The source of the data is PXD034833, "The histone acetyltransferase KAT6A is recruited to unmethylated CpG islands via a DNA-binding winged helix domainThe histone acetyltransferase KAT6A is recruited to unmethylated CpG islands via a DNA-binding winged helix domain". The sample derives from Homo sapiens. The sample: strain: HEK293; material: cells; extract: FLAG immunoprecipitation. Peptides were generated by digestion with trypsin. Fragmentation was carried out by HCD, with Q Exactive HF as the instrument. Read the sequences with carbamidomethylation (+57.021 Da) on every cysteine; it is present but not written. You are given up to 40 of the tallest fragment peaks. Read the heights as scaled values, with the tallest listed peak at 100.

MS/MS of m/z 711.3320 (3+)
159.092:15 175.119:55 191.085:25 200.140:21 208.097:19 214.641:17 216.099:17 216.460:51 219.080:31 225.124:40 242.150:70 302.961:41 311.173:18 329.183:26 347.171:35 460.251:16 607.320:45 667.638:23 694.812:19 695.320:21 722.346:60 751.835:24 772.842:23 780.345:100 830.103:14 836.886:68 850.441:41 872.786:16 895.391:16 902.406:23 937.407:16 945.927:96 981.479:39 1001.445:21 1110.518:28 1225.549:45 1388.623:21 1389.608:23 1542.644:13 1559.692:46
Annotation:
175.119 y1 +R
347.171 y3 +GD
460.251 y4 +I
607.320 y5 +F
722.346 y6 +D
850.441 y7 +K
981.479 y8 +M
1110.518 y9 +E
1225.549 y10 +D
1388.623 y11 +Y
694.812 y11 2+
751.835 y12 2+ +N
1559.692 y13 +G
780.345 y13 2+
902.406 y15 2+ +ML
945.927 y16 2+ +S
242.150 b2 +IQ
329.183 b3 +S
836.886 b14 2+
1542.644 y13-NH3
937.407 y16-NH3 2+
1001.445 y17-NH3 2+
225.124 b2-NH3
311.173 b3-H2O
191.085 internal SM-CO
216.099 internal QS
219.080 internal SM
695.320 y11 2+ iso1
Plausible peptides:
  IQSMLGNYDEMKDFIGDR	99%
Elemental formula: C91H142N24O31S2
Monoisotopic mass: 2130.9714 Da
Precursor mass error: +1.3 ppm
Protein's organism: Homo sapiens
Observed mass: 2130.974 Da
Order not fixed by the main ion series: I1-Q2, M4-L5, G16-D17